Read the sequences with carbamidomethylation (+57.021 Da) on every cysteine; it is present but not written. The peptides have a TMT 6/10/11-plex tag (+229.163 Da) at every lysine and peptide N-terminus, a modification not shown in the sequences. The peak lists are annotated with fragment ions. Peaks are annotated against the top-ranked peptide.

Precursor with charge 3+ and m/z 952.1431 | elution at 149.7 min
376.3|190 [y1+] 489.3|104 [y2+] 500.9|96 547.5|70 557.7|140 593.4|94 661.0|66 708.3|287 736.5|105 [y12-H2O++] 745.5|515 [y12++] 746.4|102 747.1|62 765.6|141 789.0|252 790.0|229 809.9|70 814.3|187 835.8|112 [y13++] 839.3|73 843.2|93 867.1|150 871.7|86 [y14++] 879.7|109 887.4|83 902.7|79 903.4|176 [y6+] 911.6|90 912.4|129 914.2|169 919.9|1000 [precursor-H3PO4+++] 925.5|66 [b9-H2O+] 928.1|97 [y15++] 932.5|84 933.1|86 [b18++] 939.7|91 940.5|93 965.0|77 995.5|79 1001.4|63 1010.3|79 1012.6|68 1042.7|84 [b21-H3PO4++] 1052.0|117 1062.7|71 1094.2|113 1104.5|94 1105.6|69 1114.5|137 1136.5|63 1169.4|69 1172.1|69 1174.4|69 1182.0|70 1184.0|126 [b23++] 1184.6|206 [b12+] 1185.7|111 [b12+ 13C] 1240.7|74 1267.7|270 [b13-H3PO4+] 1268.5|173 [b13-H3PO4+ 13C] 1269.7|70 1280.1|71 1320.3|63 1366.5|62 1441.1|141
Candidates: {"AAAASAAEAGIAT(+79.97)PGTEDSDDALLK": 0.70, "AAAAS(+79.97)AAEAGIATPGTEDSDDALLK": 0.10, "AAAASAAEAGIATPGTEDS(+79.97)DDALLK": 0.05}
Too few site-determining ions to place the modification firmly.
Source protein: 26S proteasome non-ATPase regulatory subunit 4 (Psmd4, O35226)
Protein positions: 238-262
Organism: Mus musculus
Neutral mass: 2853.407 Da

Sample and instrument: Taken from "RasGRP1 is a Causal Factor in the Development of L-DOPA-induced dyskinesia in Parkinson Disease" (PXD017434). Derived from Mus musculus. Sample details: material: striatum; treatment: L-DOPA; extract: phosphopeptide enrichment (Fe-NTA). The digestion used trypsin. The mass spectrometer used was Orbitrap Fusion, with CID as the fragmentation method. Fragment masses are of low resolution, good to about 0.5 m/z.